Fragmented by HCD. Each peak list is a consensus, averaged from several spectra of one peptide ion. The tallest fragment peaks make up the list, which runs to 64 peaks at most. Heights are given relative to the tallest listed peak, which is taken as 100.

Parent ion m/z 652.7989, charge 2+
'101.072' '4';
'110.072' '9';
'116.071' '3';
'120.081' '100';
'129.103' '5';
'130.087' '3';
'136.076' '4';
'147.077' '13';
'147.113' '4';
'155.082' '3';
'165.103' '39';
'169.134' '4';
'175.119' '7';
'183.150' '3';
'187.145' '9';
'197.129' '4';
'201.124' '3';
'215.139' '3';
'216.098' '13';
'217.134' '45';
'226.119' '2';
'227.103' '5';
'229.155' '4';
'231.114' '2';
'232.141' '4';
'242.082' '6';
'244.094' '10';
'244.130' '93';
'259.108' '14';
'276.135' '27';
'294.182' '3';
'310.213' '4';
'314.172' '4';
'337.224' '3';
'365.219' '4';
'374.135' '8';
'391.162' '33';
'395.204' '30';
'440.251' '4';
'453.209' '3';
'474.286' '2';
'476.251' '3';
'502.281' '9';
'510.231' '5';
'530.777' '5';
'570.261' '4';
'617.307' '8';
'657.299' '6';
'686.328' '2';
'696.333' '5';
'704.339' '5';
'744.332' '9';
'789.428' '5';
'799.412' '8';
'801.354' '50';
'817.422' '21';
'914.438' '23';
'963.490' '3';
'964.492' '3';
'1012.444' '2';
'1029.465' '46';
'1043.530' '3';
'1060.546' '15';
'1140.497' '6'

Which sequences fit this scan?
FQDIGSFDYGR, probability 0.99

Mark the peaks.
120.081 immonium F, 801.354 y7, 1029.465 y9, 391.162 b3, 395.204 y3, 276.135 b2, 914.438 y8, 259.108 b2-NH3, 216.098 internal QD-CO, 244.094 internal QD, 744.332 y6, 374.135 b3-NH3, 175.119 y1, 1140.497 y10-NH3, 657.299 y5, 510.231 y4, 570.261 y10-H2O^2+, 101.072 immonium Q, 136.076 immonium Y, 232.141 y2, 1012.444 y9-NH3

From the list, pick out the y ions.
y1, y2, y3, y4, y5, y6, y7, y8 and y9.

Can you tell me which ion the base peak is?
m/z 120.081 corresponds to immonium F, i.e. the immonium ion of phenylalanine.